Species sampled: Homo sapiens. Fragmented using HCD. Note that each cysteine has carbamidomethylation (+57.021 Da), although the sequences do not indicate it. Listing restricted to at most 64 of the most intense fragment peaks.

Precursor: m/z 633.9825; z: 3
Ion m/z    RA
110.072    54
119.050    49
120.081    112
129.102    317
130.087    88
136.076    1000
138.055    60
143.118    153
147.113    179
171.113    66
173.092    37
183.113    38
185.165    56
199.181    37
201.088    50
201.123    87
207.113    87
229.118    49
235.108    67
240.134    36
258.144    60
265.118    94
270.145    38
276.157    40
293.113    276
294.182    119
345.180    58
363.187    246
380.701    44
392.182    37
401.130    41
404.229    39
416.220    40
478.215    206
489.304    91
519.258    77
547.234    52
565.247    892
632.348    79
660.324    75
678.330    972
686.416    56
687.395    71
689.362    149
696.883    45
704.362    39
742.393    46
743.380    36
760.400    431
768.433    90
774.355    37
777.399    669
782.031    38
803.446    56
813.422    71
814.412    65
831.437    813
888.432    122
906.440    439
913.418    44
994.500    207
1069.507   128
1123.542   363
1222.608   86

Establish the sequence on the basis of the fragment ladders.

From precursor m/z 633.9825 and charge 3+, the neutral mass comes to 1898.926 Da.

y series read C-terminus first; origin at water plus a proton (19.018):
y1 147.113: +128.095 = K
y2 276.157: +129.044 = E
y3 363.187: +87.030 = S
y4 478.215: +115.028 = D
y5 565.247: +87.032 = S
y6 678.330: +113.083 = L/I
y7 777.399: +99.069 = V
y8 906.440: +129.041 = E
y9 1069.507: +163.067 = Y
Beyond the last y ion, up to the whole peptide (MH+): 830.43 = a gap, left open

The b-ion series, read from the N-terminus, with a start of 1.007 (one proton):
b(n) 404.229: +403.222 = a gap, left open
b(n) 519.258: +115.029 = D
b(n) 689.362: +170.104 = a gap consistent with A + V, or G + L/I
b(n) 760.400: +71.038 = A
b(n) 831.437: +71.037 = A
b(n) 994.500: +163.063 = Y
b(n) 1123.542: +129.042 = E
b(n) 1222.608: +99.066 = V

From these steps alone: [403.222 Da]D[170.104 Da]AAYEVLSDSEK. Each L may be isoleucine.

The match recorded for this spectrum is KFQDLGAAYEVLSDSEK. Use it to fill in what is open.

- KFQ: calculated 403.222, observed 403.222
- LG: calculated 170.106, observed 170.104
Calculated mass 1898.926 Da; observed 1898.926 Da.

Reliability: confident
Fragment matches: {"y1 +K": 147.113, "y2 +E": 276.157, "y3 +S": 363.187, "y4 +D": 478.215, "y5 +S": 565.247, "y6 +L": 678.330, "y7 +V": 777.399, "y8 +E": 906.440, "y9 +Y": 1069.507, "b3 +KFQ": 404.229, "b4 +D": 519.258, "b6 +LG": 689.362, "b7 +A": 760.400, "b7²⁺": 380.701, "b8 +A": 831.437, "b8²⁺": 416.220, "b9 +Y": 994.500, "b10 +E": 1123.542, "b11 +V": 1222.608, "y1-H2O": 129.102, "y1-NH3": 130.087, "y2-H2O": 258.144, "y3-H2O": 345.180, "y3-H2O²⁺": 173.092, "y5-H2O": 547.234, "y6-H2O": 660.324, "y8-H2O": 888.432, "b7-H2O": 742.393, "b7-NH3": 743.380, "b8-H2O": 813.422, "b8-NH3": 814.412, "a8": 803.446, "internal LG-CO": 143.118, "internal LG": 171.113, "internal LS-H2O": 183.113, "internal LS": 201.123, "internal AY-CO": 207.113, "internal DL": 229.118, "internal AY": 235.108, "internal YE-CO": 265.118, "internal YE": 293.113, "internal YEV": 392.182, "imm(F)": 120.081, "imm(Y)": 136.076}